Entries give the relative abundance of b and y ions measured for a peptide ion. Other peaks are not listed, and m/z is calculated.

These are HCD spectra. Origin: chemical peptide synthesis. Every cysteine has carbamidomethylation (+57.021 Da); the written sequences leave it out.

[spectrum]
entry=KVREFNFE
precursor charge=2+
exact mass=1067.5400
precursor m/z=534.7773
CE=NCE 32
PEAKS
148.060 (380) [y1+]  295.129 (470) [y2+]
330.695 (50) [b5++]  384.272 (50) [b3+]
387.716 (200) [b6++]  461.251 (280) [b7++]
513.314 (70) [b4+]  556.240 (30) [y4+]
660.383 (220) [b5+]  774.426 (1000) [b6+]
841.384 (230) [y6+]  921.494 (150) [b7+]
940.452 (230) [y7+]

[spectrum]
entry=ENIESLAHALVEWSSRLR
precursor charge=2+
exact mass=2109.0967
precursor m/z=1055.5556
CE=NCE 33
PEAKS
175.119 (545) [y1+]  244.093 (227) [b2+]
357.177 (182) [b3+]  677.373 (227) [y11++]
686.336 (136) [b6+]  712.891 (227) [y12++]
769.434 (136) [y13++]  804.448 (727) [y6+]
812.950 (1000) [y14++]  877.471 (182) [y15++]
894.432 (136) [b8+]  933.490 (136) [y7+]
934.013 (136) [y16++]  965.469 (364) [b9+]
968.500 (136) [b17++]  991.034 (773) [y17++]
1032.558 (182) [y8+]  1078.553 (182) [b10+]
1145.643 (182) [y9+]  1177.621 (182) [b11+]
1216.680 (227) [y10+]  1306.664 (227) [b12+]
1353.739 (182) [y11+]  1822.908 (91) [b16+]
1935.992 (136) [b17+]

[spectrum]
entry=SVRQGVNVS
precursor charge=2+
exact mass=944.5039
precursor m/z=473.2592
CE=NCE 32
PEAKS
106.050 (60) [y1+]  187.108 (60) [b2+]
205.118 (100) [y2+]  314.182 (20) [b6++]
343.209 (70) [b3+]  371.204 (60) [b7++]
420.738 (60) [b8++]  471.267 (20) [b4+]
528.289 (110) [b5+]  627.357 (320) [b6+]
741.400 (1000) [b7+]  759.411 (50) [y7+]
840.469 (20) [b8+]

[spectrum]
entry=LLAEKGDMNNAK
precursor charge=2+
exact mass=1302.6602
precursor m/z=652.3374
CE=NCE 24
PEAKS
147.113 (150) [y1+]  218.150 (70) [y2+]
227.175 (350) [b2+]  298.213 (170) [b3+]
332.193 (30) [y3+]  427.255 (230) [b4+]
439.213 (110) [y8++]  446.236 (20) [y4+]
486.745 (20) [b9++]  503.735 (110) [y9++]
539.253 (1000) [y10++]  543.766 (90) [b10++]
555.350 (100) [b5+]  577.276 (250) [y5+]
579.285 (30) [b11++]  595.795 (320) [y11++]
612.372 (20) [b6+]  692.303 (60) [y6+]
727.398 (160) [b7+]  749.325 (750) [y7+]
858.439 (30) [b8+]  877.420 (370) [y8+]
972.482 (60) [b9+]  1006.462 (190) [y9+]
1077.499 (420) [y10+]  1086.525 (70) [b10+]
1157.562 (110) [b11+]

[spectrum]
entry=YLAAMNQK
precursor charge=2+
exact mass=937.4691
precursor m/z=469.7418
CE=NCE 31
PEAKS
147.113 (42) [y1+]  275.171 (84) [y2+]
277.155 (242) [b2+]  348.192 (42) [b3+]
389.214 (168) [y3+]  520.255 (147) [y4+]
591.292 (232) [y5+]  662.329 (1000) [y6+]
775.413 (147) [y7+]